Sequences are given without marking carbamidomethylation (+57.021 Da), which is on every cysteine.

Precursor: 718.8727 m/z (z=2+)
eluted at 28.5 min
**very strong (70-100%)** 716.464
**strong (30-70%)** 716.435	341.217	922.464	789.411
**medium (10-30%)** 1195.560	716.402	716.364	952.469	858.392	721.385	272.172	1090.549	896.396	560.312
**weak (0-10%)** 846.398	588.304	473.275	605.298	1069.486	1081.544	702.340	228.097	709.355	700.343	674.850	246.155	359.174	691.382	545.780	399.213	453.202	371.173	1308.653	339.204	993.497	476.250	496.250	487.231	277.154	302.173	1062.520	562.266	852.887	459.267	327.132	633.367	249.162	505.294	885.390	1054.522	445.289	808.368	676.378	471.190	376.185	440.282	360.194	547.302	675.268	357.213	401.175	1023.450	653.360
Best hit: KLDQYALETEAR, secure
Formula: C62H101N17O22; Explained intensity: 18%; Cleavages seen: 9 of 11; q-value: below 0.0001; Residues whose order the peaks leave open: T9-E10, A11-R12
Matched peaks: 246.16 (y2) | 339.20 (b3-18) | 357.21 (b3) | 360.19 (b6(2+)) | 476.25 (y4) | 605.30 (y5) | 702.34 (b6-17) | 789.41 (y7) | 952.47 (y8) | 1062.52 (y9-18) | 1195.56 (y10) | 1308.65 (y11)

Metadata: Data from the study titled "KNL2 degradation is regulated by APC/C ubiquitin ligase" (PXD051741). This sample is of Arabidopsis thaliana origin. Conditions of this sample: extract: IgG bead affinity purification, in-gel tryptic digest. Digestion protease: trypsin. Measured on maXis.